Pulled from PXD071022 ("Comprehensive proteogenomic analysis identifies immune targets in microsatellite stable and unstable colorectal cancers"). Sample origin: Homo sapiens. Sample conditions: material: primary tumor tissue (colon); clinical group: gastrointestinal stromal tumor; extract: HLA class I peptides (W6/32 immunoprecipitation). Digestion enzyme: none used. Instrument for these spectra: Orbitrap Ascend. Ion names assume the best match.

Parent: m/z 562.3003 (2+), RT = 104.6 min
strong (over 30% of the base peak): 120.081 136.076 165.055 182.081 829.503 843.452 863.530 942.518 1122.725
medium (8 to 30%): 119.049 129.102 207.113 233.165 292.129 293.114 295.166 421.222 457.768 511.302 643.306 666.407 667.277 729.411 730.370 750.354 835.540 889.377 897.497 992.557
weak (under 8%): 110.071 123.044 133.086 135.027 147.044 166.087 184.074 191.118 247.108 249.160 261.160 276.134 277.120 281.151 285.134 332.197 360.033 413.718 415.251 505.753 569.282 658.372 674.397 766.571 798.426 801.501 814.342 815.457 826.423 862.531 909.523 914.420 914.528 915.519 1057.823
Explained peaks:
  182.081 y1 +Y
  281.151 y2 +V
  750.354 y6
  505.753 y8^2 +FI
  261.160 b2 +LF
  511.302 b4 +IH
  658.372 b5 +F
  729.411 b6 +A
  843.452 b7 +N
  942.518 b8 +V
  826.423 b7-NH3
  413.718 b7-NH3^2
  233.165 a2
  815.457 a7
  914.528 a8
  285.134 internal HF
  110.071 immonium H
  120.081 immonium F
  136.076 immonium Y
Sequence: LFIHFANVY
Reliability: 99%
Calculated monoisotopic mass: 1122.5862 Da
Error: -0.2 ppm
Share of listed intensity explained: 48%
Cleavages seen: 8 of 8
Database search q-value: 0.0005
Source protein: Store-operated calcium entry regulator STIMATE (STIMATE, Q86TL2)
Protein's organism: Homo sapiens
Precursor neutral mass: 1122.586 Da